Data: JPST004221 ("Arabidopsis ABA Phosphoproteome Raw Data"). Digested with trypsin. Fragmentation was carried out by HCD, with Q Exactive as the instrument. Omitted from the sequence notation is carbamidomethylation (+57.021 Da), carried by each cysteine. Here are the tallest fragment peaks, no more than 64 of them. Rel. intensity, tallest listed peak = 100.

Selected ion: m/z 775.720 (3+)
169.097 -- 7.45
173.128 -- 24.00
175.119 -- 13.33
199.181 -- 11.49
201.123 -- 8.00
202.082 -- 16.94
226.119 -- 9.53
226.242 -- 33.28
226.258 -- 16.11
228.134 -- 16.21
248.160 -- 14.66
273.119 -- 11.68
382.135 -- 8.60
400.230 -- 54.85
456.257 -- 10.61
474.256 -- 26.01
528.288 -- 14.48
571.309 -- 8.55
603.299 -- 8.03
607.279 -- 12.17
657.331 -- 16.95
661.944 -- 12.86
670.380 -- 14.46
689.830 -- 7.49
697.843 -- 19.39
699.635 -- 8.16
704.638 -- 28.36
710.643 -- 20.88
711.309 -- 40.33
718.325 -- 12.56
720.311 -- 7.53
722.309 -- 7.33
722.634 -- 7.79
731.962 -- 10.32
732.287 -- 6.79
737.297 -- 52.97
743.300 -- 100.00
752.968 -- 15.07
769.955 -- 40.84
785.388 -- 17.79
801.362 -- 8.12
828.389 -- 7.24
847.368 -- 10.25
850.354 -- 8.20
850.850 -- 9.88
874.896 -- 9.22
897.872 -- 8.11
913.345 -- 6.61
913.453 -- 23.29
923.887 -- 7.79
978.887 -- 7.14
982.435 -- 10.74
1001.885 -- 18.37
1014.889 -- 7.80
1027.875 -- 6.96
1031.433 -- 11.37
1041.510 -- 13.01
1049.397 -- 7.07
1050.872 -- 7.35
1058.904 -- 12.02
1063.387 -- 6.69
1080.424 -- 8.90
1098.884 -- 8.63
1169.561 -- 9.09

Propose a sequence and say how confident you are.
LLSGEAVSSSPQQQQQEQPQR - 99%

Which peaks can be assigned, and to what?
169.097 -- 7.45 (unassigned)
173.128 -- 24.00 (unassigned)
175.119 -- 13.33 (y1)
199.181 -- 11.49 (a2)
201.123 -- 8.00 (unassigned)
202.082 -- 16.94 (unassigned)
226.119 -- 9.53 (unassigned)
226.242 -- 33.28 (unassigned)
226.258 -- 16.11 (unassigned)
228.134 -- 16.21 (unassigned)
248.160 -- 14.66 (unassigned)
273.119 -- 11.68 (unassigned)
382.135 -- 8.60 (unassigned)
400.230 -- 54.85 (y3)
456.257 -- 10.61 (unassigned)
474.256 -- 26.01 (unassigned)
528.288 -- 14.48 (y4)
571.309 -- 8.55 (b6)
603.299 -- 8.03 (unassigned)
607.279 -- 12.17 (unassigned)
657.331 -- 16.95 (y5)
661.944 -- 12.86 (unassigned)
670.380 -- 14.46 (b7)
689.830 -- 7.49 (unassigned)
697.843 -- 19.39 (y11(2+))
699.635 -- 8.16 (unassigned)
704.638 -- 28.36 (unassigned)
710.643 -- 20.88 (unassigned)
711.309 -- 40.33 (unassigned)
718.325 -- 12.56 (unassigned)
720.311 -- 7.53 (unassigned)
722.309 -- 7.33 (unassigned)
722.634 -- 7.79 (unassigned)
731.962 -- 10.32 (unassigned)
732.287 -- 6.79 (unassigned)
737.297 -- 52.97 (unassigned)
743.300 -- 100.00 (unassigned)
752.968 -- 15.07 (unassigned)
769.955 -- 40.84 (unassigned)
785.388 -- 17.79 (y6)
801.362 -- 8.12 (unassigned)
828.389 -- 7.24 (y14(2+))
847.368 -- 10.25 (unassigned)
850.354 -- 8.20 (unassigned)
850.850 -- 9.88 (unassigned)
874.896 -- 9.22 (unassigned)
897.872 -- 8.11 (unassigned)
913.345 -- 6.61 (unassigned)
913.453 -- 23.29 (y7)
923.887 -- 7.79 (unassigned)
978.887 -- 7.14 (unassigned)
982.435 -- 10.74 (unassigned)
1001.885 -- 18.37 (unassigned)
1014.889 -- 7.80 (unassigned)
1027.875 -- 6.96 (unassigned)
1031.433 -- 11.37 (unassigned)
1041.510 -- 13.01 (y8)
1049.397 -- 7.07 (unassigned)
1050.872 -- 7.35 (unassigned)
1058.904 -- 12.02 (unassigned)
1063.387 -- 6.69 (unassigned)
1080.424 -- 8.90 (unassigned)
1098.884 -- 8.63 (unassigned)
1169.561 -- 9.09 (y9)

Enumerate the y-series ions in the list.
y1, y3, y4, y5, y6, y7, y8, y9, y11 and y14.

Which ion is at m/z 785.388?
The m/z 785.388 peak is y6, meaning the last 6 residues (QEQPQR), charge 1+.